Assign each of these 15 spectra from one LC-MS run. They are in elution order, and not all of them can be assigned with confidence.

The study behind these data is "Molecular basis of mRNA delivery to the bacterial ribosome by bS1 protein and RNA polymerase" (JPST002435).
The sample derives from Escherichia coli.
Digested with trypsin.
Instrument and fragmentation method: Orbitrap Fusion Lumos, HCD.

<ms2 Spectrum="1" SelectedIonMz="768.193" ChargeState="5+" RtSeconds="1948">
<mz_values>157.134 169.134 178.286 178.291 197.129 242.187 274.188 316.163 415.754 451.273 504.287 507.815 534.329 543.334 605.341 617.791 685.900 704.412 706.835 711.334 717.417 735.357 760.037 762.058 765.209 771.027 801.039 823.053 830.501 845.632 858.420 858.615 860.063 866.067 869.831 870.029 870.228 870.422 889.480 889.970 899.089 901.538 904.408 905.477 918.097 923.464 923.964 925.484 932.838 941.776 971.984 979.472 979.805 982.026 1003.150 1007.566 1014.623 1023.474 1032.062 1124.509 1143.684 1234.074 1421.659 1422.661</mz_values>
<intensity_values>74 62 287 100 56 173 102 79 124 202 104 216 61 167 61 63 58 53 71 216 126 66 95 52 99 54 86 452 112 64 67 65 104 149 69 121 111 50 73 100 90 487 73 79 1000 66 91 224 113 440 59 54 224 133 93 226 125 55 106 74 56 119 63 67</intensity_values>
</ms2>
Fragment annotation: none
Rank 1: no peptide assigned

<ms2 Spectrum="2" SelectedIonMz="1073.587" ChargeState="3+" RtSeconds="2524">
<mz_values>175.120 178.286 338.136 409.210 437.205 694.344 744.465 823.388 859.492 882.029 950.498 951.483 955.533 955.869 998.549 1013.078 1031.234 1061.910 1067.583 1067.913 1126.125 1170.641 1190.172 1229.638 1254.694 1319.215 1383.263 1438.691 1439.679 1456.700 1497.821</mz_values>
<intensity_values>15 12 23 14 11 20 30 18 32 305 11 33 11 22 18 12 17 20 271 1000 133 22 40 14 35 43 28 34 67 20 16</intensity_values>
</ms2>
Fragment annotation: {"175.120": "y1", "338.136": "b3-NH3", "437.205": "b4-NH3", "694.344": "b6-NH3", "744.465": "y6", "823.388": "b7-NH3", "859.492": "y7", "882.029": "y15++", "950.498": "b8-H2O", "951.483": "b8-NH3", "955.533": "y24+++", "955.869": "y24+++ isotope", "998.549": "y25+++", "1013.078": "y17++", "1067.583": "p-H2O+++", "1067.913": "p-NH3+++", "1126.125": "y19++", "1170.641": "y10", "1190.172": "y20++", "1229.638": "b21-NH3++", "1254.694": "y21++", "1319.215": "y22++", "1383.263": "y23++", "1438.691": "b12-H2O", "1439.679": "b12-NH3", "1456.700": "b12"}
Rank 1: QPEVKEEKPEFDPILLRPVDDLE(+14.02)LTVR
Reliability: unlikely, 35%
Other contenders: other - likely, 65%

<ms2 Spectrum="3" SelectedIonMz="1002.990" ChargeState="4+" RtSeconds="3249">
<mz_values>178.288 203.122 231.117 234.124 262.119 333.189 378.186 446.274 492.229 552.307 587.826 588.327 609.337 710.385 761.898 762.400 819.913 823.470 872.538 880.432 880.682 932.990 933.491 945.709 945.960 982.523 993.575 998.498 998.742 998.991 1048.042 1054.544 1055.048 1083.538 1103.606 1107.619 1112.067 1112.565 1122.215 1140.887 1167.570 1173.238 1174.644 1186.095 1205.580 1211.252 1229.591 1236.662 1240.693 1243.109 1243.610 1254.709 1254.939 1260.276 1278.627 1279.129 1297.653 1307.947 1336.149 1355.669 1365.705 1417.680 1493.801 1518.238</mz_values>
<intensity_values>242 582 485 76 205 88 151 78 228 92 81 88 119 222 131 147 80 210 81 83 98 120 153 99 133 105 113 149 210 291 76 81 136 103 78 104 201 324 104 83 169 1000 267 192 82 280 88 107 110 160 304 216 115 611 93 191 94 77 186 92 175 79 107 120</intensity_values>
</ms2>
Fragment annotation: {"203.122": "a2", "231.117": "b2", "234.124": "internal FN-CO", "262.119": "internal FN", "333.189": "y3", "378.186": "b3", "446.274": "y4", "492.229": "b4", "609.337": "y5", "710.385": "y6", "823.470": "y7", "932.990": "y16++", "933.491": "y16++ isotope", "982.523": "y17++", "993.575": "y9", "1083.538": "y28+++", "1107.619": "y10", "1112.067": "y19++", "1112.565": "y19++ isotope", "1140.887": "y30+++", "1173.238": "y31+++", "1211.252": "y32+++", "1236.662": "y11", "1260.276": "y33+++", "1297.653": "y22++", "1365.705": "y12", "1493.801": "y13"}
Rank 1: VMFNPGDTITSHDGWQMQVE(+14.02)EVKEENGLLTYIGTR
Reliability: possible, 45%
Other contenders: VMFNPGDTITSHDGWQMQVEE(+14.02)VKEENGLLTYIGTR - possible, 45%
The doubt is over which residue is modified.

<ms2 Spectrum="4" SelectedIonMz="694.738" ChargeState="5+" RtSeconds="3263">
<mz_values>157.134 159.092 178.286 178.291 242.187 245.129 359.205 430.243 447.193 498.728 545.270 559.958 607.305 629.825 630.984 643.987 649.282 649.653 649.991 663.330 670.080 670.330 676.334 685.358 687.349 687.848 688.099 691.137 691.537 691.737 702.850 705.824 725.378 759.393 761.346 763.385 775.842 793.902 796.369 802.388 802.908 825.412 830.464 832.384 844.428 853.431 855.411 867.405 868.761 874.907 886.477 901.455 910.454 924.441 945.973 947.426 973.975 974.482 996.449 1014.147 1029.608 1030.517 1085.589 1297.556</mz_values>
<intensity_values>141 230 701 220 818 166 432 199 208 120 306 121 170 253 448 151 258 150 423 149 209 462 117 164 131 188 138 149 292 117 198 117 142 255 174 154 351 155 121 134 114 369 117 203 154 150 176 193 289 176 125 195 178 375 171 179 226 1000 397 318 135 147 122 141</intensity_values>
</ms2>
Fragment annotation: {"159.092": "immonium W", "359.205": "y3", "430.243": "y4", "498.728": "b8++", "545.270": "y5", "649.282": "b10++", "649.653": "y17+++", "687.349": "y18+++", "691.137": "p-H2O^5", "705.824": "b11++", "761.346": "y7", "763.385": "y20+++", "796.369": "b6", "825.412": "y21+++", "867.405": "b7", "874.907": "y15++", "924.441": "y16++", "947.426": "y8", "973.975": "y17++", "996.449": "b8", "1014.147": "b25+++", "1030.517": "y18++", "1297.556": "b10"}
Rank 1: LEHLC(+57.02)E(+14.02)AEWDLLVVDEAHHLVWSEDAPSR
Reliability: possible, 45%
Other contenders: LE(+14.02)HLC(+57.02)EAEWDLLVVDEAHHLVWSEDAPSR - possible, 45%; other - unlikely, 10%
The doubt is over which residue is modified.

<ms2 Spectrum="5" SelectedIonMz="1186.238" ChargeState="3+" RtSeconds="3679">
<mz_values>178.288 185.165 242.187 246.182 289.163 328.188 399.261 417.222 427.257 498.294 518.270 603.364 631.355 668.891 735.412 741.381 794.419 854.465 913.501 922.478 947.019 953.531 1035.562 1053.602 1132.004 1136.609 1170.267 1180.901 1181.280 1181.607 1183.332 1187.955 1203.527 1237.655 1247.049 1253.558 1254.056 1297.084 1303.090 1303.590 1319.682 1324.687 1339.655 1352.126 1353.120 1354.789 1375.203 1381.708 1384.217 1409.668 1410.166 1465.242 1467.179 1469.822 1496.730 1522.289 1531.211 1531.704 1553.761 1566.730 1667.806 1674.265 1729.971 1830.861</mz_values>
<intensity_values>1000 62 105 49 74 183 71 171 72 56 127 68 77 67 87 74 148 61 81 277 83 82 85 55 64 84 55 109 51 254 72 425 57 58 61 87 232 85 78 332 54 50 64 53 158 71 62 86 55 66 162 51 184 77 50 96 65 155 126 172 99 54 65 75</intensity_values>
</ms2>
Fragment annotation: {"185.165": "a2", "246.182": "y2", "328.188": "b3", "399.261": "a4", "427.257": "b4", "498.294": "b5", "741.381": "b7", "854.465": "b8", "913.501": "y9", "953.531": "b9", "1352.126": "y25++", "1830.861": "b17"}
Rank 1: LVDVAQDLVVTEDDC(+57.02)GTHE(+14.02)GIMMTPVIEGGDVK
Reliability: unlikely, 15%
Other contenders: LVDVAQDLVVTE(+14.02)DDC(+57.02)GTHEGIMMTPVIEGGDVK - unlikely, 10%; LVDVAQDLVVTED(+14.02)DC(+57.02)GTHEGIMMTPVIEGGDVK - unlikely, 5%; LVDVAQDLVVTEDD(+14.02)C(+57.02)GTHEGIMMTPVIEGGDVK - unlikely, 5%; other - likely, 65%
The doubt is over which residue is modified.

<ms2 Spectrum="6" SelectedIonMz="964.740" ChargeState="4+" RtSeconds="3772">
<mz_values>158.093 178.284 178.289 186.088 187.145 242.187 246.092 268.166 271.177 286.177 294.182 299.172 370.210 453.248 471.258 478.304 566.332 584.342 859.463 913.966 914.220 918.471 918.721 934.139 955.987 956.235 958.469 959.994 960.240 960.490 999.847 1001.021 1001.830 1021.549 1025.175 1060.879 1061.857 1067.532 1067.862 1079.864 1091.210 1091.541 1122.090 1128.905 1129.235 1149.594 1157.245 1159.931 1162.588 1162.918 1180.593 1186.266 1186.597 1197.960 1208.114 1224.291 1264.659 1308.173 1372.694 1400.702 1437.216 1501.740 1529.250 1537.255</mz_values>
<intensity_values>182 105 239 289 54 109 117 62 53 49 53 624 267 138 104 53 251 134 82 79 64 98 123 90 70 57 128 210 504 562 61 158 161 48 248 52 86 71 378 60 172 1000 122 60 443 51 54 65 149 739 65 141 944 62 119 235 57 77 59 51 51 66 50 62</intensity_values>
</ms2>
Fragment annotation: {"158.093": "a2", "186.088": "b2", "268.166": "internal LAT-H2O", "271.177": "a3", "286.177": "internal LAT", "294.182": "y2", "299.172": "b3", "370.210": "b4", "453.248": "b5-H2O", "471.258": "b5", "478.304": "y4", "566.332": "b6-H2O", "584.342": "b6", "859.463": "y15++", "918.471": "y34++++", "918.721": "y34++++ isotope", "960.240": "p-H2O++++", "960.490": "p-NH3++++", "1001.021": "y18++", "1025.175": "y28+++", "1067.862": "y29+++", "1091.541": "y30+++", "1122.090": "y20++", "1129.235": "y31+++", "1149.594": "y10", "1162.918": "y32+++", "1186.597": "y33+++", "1208.114": "y22++", "1224.291": "y34+++", "1264.659": "y23++", "1308.173": "y24++", "1372.694": "y25++", "1437.216": "y26++", "1501.740": "y27++", "1537.255": "y28++"}
Rank 1: NALATIAQAQ(+0.98)EESLGDNKPADDLLNLEGVDRDLAFK
Reliability: probable, 85%
Other contenders: NALATIAQ(+0.98)AQEESLGDNKPADDLLNLEGVDRDLAFK - unlikely, 5%
The doubt is over which residue is modified.
Calculated mass: 3854.9174 Da | Share of listed intensity explained: 76% | Bonds covered: 19 of 35

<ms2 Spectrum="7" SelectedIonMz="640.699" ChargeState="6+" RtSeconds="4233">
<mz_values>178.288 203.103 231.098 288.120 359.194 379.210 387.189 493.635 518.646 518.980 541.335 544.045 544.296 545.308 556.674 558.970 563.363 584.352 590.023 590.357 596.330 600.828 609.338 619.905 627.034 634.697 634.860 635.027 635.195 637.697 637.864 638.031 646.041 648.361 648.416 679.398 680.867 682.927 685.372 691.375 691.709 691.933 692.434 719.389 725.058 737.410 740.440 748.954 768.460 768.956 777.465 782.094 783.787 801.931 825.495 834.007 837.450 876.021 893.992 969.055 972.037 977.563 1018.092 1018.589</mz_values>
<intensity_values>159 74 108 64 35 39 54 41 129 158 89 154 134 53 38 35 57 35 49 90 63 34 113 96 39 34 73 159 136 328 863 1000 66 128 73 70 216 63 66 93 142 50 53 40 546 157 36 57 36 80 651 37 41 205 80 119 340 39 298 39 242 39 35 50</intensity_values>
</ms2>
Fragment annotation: {"203.103": "internal TE-CO", "231.098": "internal TE", "288.120": "internal TEG", "379.210": "b4", "387.189": "internal TEGV", "518.646": "b16+++", "518.980": "b16+++ isotope", "545.308": "y9++", "563.363": "b11++", "590.023": "b18+++", "590.357": "b18+++ isotope", "596.330": "y15+++", "600.828": "y10-NH3++", "609.338": "y10++", "619.905": "b12++", "637.697": "p-H2O^6", "637.864": "p-NH3^6", "638.031": "p-NH3^6 isotope", "648.361": "y17+++", "648.416": "b13++", "680.867": "y11++", "682.927": "b14-H2O++", "691.375": "y18+++", "691.709": "y18+++ isotope", "691.933": "b14++", "692.434": "b14++ isotope", "725.058": "y19+++", "737.410": "y12++", "740.440": "b15-NH3++", "748.954": "b15++", "768.460": "b16-H2O++", "768.956": "b16-NH3++", "777.465": "b16++", "801.931": "y13++", "825.495": "b17-NH3++", "834.007": "b17++", "837.450": "y14++", "876.021": "b18-NH3++", "893.992": "y15++", "969.055": "b20-NH3++", "972.037": "y17++", "977.563": "b20++", "1018.092": "b21-H2O++", "1018.589": "b21-NH3++"}
Rank 1: GLAHPLKPVVLLGSNGLTEGVLAEIE(+14.02)QALEHHELIK
Reliability: likely, 80%
Other contenders: other - unlikely, 20%

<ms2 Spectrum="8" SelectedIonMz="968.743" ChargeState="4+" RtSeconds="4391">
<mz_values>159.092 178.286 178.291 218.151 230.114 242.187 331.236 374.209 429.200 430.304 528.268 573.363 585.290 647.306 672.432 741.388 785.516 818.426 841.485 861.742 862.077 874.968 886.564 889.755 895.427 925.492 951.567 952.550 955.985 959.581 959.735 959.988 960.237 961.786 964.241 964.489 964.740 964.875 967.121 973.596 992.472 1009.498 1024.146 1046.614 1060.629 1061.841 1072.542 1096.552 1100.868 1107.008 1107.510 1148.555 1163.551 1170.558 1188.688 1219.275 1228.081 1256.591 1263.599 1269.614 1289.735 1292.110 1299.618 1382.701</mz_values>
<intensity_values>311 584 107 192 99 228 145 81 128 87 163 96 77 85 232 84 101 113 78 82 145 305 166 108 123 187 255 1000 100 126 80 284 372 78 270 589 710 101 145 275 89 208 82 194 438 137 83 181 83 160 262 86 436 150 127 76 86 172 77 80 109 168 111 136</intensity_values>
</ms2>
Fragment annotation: {"159.092": "immonium W", "218.151": "y2", "331.236": "y3", "374.209": "internal IYP", "430.304": "y4", "573.363": "y5", "647.306": "b5", "672.432": "y6", "785.516": "y7", "861.742": "b21+++", "862.077": "b21+++ isotope", "886.564": "y8", "895.427": "b22+++", "964.241": "p-H2O++++", "964.489": "p-NH3++++", "964.740": "p-NH3++++ isotope", "967.121": "b24+++", "973.596": "y9", "1060.629": "y10", "1107.008": "b18++", "1107.510": "b18++ isotope", "1163.551": "b19++", "1188.688": "y11", "1256.591": "b20++", "1289.735": "y12", "1292.110": "b21++"}
Rank 1: EFEQIYPKPGWVEHDPMEIWATQSSTLVE(+14.02)VLAK
Reliability: possible, 40%
Other contenders: other - possible, 60%

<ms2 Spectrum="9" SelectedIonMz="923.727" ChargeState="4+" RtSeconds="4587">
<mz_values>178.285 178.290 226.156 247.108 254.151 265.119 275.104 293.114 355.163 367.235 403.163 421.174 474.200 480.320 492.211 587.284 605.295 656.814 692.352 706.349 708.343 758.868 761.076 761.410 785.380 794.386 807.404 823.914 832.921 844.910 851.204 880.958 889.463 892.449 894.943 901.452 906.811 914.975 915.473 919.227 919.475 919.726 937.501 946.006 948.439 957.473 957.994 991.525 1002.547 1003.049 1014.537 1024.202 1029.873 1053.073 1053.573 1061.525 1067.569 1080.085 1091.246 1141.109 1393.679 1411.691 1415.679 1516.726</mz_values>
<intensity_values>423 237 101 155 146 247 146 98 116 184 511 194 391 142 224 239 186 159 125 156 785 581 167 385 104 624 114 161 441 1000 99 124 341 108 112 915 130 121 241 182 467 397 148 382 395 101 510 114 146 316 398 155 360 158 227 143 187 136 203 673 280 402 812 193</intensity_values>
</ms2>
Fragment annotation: {"254.151": "internal VPG", "265.119": "a2", "275.104": "b2-H2O", "293.114": "b2", "355.163": "internal PEQ", "367.235": "internal PGVL", "403.163": "b3-H2O", "421.174": "b3", "474.200": "b4-H2O", "480.320": "internal PGVLL", "492.211": "b4", "587.284": "b5-H2O", "605.295": "b5", "656.814": "b11++", "706.349": "b12++", "708.343": "y12++", "758.868": "y13++", "761.076": "y21+++", "761.410": "y21+++ isotope", "785.380": "y14-H2O++", "794.386": "y14++", "823.914": "b15-H2O++", "832.921": "b15++", "844.910": "y15++", "880.958": "b16-NH3++", "889.463": "b16++", "892.449": "y16-H2O++", "901.452": "y16++", "919.227": "p-H2O++++", "919.475": "p-NH3++++", "919.726": "p-NH3++++ isotope", "946.006": "b17++", "948.439": "y8", "957.473": "b8-H2O", "957.994": "y17++", "1002.547": "b18++", "1003.049": "b18++ isotope", "1014.537": "y18++", "1029.873": "y28+++", "1053.073": "b19++", "1053.573": "b19++ isotope", "1061.525": "y9", "1067.569": "y29+++", "1080.085": "b20-NH3++", "1091.246": "y30+++", "1141.109": "y21++", "1393.679": "b12-H2O", "1411.691": "b12", "1415.679": "y12", "1516.726": "y13"}
Rank 1: EYQAIEQLAEHVPGVLLLTATPEQLGME(+14.02)SHFAR
Reliability: unlikely, 35%
Other contenders: other - likely, 65%

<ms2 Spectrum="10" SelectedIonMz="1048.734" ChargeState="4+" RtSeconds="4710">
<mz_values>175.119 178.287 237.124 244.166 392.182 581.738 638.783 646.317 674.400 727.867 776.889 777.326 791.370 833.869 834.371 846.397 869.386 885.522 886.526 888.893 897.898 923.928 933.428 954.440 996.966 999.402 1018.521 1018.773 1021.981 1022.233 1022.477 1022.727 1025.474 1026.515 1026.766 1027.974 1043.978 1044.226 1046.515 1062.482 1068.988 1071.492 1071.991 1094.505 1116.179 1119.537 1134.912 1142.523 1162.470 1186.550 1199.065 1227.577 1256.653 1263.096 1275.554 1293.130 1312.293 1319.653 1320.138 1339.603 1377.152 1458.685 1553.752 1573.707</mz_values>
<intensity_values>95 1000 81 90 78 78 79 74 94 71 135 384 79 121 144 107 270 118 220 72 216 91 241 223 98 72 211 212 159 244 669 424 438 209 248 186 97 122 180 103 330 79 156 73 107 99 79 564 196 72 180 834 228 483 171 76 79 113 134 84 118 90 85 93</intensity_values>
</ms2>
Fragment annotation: {"175.119": "y1", "392.182": "internal LYD", "581.738": "b10++", "646.317": "y5", "777.326": "b13++", "833.869": "b14++", "834.371": "b14++ isotope", "846.397": "y7", "869.386": "b15++", "888.893": "b16-H2O++", "897.898": "b16++", "933.428": "y8", "954.440": "b17++", "996.966": "y16++", "999.402": "b9", "1025.474": "y17++", "1027.974": "b18++", "1043.978": "p-H2O++++", "1044.226": "p-NH3++++", "1046.515": "y9", "1062.482": "b19-H2O++", "1068.988": "y18++", "1071.492": "b19++", "1071.991": "b19++ isotope", "1142.523": "y19++", "1162.470": "b10", "1199.065": "y20++", "1227.577": "y21++", "1256.653": "y11", "1263.096": "y22++", "1275.554": "b11", "1339.603": "b35+++", "1377.152": "y24++", "1458.685": "y25++", "1553.752": "y13"}
Rank 1: EGTPHVM(+15.99)C(+57.02)AYLYDLAGLFSGFYEHC(+57.02)PILSAENEEVR at M+1
Reliability: probable, 95%
Calculated mass: 4189.8860 Da | Share of listed intensity explained: 57% | Bonds covered: 19 of 35

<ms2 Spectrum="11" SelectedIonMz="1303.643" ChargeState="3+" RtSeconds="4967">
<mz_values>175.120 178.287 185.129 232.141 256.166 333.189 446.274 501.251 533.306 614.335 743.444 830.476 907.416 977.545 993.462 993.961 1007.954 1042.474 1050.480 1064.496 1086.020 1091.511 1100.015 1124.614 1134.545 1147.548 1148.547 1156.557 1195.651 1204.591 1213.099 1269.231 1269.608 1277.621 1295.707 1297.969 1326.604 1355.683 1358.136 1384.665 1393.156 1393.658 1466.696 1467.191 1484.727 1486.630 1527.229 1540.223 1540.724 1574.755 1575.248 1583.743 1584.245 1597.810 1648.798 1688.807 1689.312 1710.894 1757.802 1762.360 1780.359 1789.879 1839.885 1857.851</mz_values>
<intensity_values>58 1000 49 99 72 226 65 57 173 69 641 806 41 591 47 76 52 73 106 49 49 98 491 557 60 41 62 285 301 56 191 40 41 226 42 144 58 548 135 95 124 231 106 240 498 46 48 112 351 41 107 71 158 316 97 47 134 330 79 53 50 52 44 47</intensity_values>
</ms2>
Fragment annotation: none
Rank 1: no reliable match

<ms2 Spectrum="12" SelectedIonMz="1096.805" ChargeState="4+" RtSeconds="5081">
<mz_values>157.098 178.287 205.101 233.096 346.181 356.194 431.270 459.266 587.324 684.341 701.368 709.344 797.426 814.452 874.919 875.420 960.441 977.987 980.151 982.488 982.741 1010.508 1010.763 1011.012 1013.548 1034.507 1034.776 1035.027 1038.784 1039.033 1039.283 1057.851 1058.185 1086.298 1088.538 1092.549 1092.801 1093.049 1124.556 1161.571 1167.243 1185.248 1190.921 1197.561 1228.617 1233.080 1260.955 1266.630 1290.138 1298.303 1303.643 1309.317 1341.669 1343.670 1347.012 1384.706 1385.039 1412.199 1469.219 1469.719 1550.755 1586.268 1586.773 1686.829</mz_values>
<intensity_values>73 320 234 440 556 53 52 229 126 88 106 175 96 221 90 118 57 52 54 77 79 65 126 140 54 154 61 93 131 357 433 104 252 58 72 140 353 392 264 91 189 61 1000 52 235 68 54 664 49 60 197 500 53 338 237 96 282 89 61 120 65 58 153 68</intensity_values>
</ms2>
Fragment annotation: {"205.101": "a2", "233.096": "b2", "346.181": "b3", "356.194": "internal LQN", "431.270": "a4", "459.266": "b4", "587.324": "b5", "684.341": "b6-NH3", "701.368": "b6", "709.344": "y11++", "797.426": "b7-NH3", "814.452": "b7", "1010.508": "y34++++", "1010.763": "y34++++ isotope", "1011.012": "y34++++ 2nd isotope", "1013.548": "b9", "1038.784": "y35++++", "1039.033": "y35++++ isotope", "1039.283": "y35++++ 2nd isotope", "1057.851": "y26+++", "1058.185": "y26+++ isotope", "1092.549": "p-NH3++++", "1092.801": "p-NH3++++ isotope", "1093.049": "p-NH3++++ 2nd isotope", "1124.556": "y28+++", "1167.243": "y29+++", "1190.921": "y30+++", "1228.617": "y31+++", "1266.630": "y32+++", "1309.317": "y33+++", "1343.670": "y22++", "1347.012": "y34+++", "1384.706": "y35+++", "1385.039": "y35+++ isotope", "1412.199": "y23++", "1469.219": "y24++", "1469.719": "y24++ isotope", "1550.755": "y25++", "1586.268": "y26++", "1586.773": "y26++ isotope"}
Rank 1: TMLLQNIAQSIAYNHPDC(+57.02)VLMVLLIDERPEEVTE(+14.02)MQR
Reliability: unlikely, 10%
Other contenders: TMLLQNIAQSIAYNHPDC(+57.02)VLMVLLIDERPE(+14.02)EVTEMQR - unlikely, 10%; TMLLQNIAQSIAYNHPDC(+57.02)VLMVLLIDE(+14.02)RPEEVTEMQR - unlikely, 10%; TMLLQNIAQSIAYNHPDC(+57.02)VLMVLLIDERPEE(+14.02)VTEMQR - unlikely, 10%; other - possible, 60%
The doubt is over which residue is modified.

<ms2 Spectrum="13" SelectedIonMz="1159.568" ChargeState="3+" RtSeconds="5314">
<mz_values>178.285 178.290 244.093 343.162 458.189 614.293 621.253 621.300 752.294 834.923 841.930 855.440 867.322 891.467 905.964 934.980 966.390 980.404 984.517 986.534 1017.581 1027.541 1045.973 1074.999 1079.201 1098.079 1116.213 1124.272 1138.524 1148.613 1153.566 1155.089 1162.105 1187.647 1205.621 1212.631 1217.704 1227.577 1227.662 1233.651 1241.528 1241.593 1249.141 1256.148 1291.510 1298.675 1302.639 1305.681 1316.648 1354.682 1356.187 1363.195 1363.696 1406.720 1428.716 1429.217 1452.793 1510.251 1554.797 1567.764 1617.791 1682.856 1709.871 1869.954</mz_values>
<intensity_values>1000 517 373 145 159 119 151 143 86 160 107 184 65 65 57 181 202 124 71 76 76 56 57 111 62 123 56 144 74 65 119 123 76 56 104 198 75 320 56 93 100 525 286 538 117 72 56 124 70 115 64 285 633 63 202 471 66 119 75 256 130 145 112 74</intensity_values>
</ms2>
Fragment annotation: none
Rank 1: no confident match

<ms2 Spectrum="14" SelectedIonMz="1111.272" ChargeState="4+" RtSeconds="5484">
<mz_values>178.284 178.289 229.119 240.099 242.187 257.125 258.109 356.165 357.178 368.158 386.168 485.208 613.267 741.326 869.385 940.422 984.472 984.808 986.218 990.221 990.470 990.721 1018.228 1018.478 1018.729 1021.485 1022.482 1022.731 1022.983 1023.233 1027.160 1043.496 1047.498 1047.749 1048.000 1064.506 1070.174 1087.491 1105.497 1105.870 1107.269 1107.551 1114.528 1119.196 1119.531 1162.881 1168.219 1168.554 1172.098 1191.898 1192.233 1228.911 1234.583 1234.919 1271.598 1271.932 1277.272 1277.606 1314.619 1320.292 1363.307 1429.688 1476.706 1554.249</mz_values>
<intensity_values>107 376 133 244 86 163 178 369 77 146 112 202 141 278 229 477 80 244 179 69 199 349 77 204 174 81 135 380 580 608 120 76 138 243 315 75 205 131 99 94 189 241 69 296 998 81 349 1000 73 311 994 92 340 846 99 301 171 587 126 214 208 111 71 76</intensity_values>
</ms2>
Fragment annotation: {"356.165": "b3", "357.178": "internal VEQ", "368.158": "internal EQQ-H2O", "386.168": "internal EQQ", "485.208": "b4", "613.267": "b5", "741.326": "b6", "869.385": "b7", "940.422": "b8", "984.472": "y26+++", "984.808": "y26+++ isotope", "1022.482": "y35++++", "1022.731": "y35++++ isotope", "1022.983": "y35++++ 2nd isotope", "1023.233": "y35++++ 3rd isotope", "1027.160": "y27+++", "1070.174": "y28+++", "1087.491": "b9", "1105.497": "y9", "1107.551": "y20++", "1119.196": "y29+++", "1119.531": "y29+++ isotope", "1168.219": "y30+++", "1168.554": "y30+++ isotope", "1191.898": "y31+++", "1192.233": "y31+++ isotope", "1234.583": "y32+++", "1234.919": "y32+++ isotope", "1277.272": "y33+++", "1277.606": "y33+++ isotope"}
Rank 1: C(+39.99)IVEQQQAFFEQGEEYMKPMVLADIAQAVEM(+15.99)HESTISR
Reliability: unlikely, 35%
Other contenders: other - likely, 65%

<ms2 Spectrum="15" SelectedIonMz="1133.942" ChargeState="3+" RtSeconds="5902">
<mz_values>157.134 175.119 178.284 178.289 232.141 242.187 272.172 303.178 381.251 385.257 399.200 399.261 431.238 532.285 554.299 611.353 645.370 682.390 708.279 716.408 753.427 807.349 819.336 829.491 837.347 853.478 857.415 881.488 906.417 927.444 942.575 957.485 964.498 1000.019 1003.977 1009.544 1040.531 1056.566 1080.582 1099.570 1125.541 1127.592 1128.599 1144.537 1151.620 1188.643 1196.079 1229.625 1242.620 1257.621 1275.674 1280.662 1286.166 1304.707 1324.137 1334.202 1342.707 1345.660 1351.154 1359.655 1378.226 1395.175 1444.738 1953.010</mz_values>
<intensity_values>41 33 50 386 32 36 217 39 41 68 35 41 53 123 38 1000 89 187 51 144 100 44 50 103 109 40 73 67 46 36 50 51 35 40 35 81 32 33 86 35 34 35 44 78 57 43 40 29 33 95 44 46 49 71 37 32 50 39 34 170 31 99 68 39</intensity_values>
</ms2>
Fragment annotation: {"157.134": "a2", "175.119": "y1", "232.141": "y2", "303.178": "y3", "381.251": "b4-H2O", "399.261": "b4", "431.238": "y4", "532.285": "y5", "645.370": "y6", "716.408": "y7", "829.491": "y8", "942.575": "y9", "1188.643": "y11", "1229.625": "b23++", "1275.674": "y12", "1286.166": "b24++", "1304.707": "b12", "1334.202": "b25-NH3++", "1342.707": "b25++", "1378.226": "b26++", "1444.738": "y27++"}
Rank 1: ALITLPE(+14.02)NAHVMPPVVIEDASDMLLAITQAGR
Reliability: unlikely, 35%
Other contenders: other - likely, 65%